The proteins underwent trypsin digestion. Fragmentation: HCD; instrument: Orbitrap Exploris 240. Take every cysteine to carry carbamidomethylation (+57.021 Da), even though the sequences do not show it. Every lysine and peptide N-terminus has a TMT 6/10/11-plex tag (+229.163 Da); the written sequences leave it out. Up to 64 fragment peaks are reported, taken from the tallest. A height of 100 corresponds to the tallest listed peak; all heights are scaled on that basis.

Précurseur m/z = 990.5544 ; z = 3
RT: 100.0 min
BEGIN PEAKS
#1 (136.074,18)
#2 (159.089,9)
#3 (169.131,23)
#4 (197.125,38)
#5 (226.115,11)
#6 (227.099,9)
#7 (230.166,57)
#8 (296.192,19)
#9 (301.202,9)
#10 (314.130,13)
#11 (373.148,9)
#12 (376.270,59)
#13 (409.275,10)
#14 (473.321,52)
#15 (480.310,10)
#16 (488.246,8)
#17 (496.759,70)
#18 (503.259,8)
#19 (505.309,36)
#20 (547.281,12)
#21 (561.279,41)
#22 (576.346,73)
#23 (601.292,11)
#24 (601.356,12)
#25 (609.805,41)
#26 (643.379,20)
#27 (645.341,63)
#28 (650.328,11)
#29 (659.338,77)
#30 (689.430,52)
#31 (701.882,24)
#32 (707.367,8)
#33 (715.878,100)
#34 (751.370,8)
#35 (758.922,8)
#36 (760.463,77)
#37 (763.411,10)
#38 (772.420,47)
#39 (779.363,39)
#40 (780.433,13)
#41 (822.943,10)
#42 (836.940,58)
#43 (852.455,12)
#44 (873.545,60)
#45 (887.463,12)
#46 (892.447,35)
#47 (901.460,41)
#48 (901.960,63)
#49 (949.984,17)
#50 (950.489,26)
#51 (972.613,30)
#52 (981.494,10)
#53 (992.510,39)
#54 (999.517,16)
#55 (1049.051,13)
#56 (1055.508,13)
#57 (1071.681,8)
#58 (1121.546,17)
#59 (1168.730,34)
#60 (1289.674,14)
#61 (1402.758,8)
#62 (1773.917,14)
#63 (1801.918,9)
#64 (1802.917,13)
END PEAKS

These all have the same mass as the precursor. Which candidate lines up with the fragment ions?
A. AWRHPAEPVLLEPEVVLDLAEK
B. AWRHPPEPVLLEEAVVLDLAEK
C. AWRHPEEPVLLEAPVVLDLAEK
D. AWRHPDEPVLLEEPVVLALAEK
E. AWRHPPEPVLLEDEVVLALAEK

D, which is AWRHPDEPVLLEEPVVLALAEK.

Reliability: high
Identified fragments: 159.089: immonium W; 169.131: internal PV-CO; 197.125: internal PV; 227.099: internal EP; 230.166: intact tag; 296.192: internal PVV; 301.202: b1; 376.270: y1; 409.275: internal PVVL; 480.310: internal PVVLA; 488.246: b6-NH3++; 496.759: b6++; 505.309: y2; 561.279: b7++; 576.346: y3; 601.292: b8-NH3++; 609.805: b8++; 643.379: b3; 650.328: b9-H2O++; 659.338: b9++; 689.430: y4; 707.367: b10-NH3++; 715.878: b10++; 760.463: y5; 763.411: b4-NH3; 772.420: b11++; 780.433: b4; 836.940: b12++; 873.545: y6; 892.447: b13-H2O++; 901.460: b13++; 901.960: b13++ 13C; 949.984: b14++; 950.489: b14++ 13C; 972.613: y7; 992.510: b6; 999.517: b15++; 1049.051: b16++; 1071.681: y8; 1121.546: b7; 1168.730: y9; 1773.917: a13; 1801.918: b13; 1802.917: b13 13C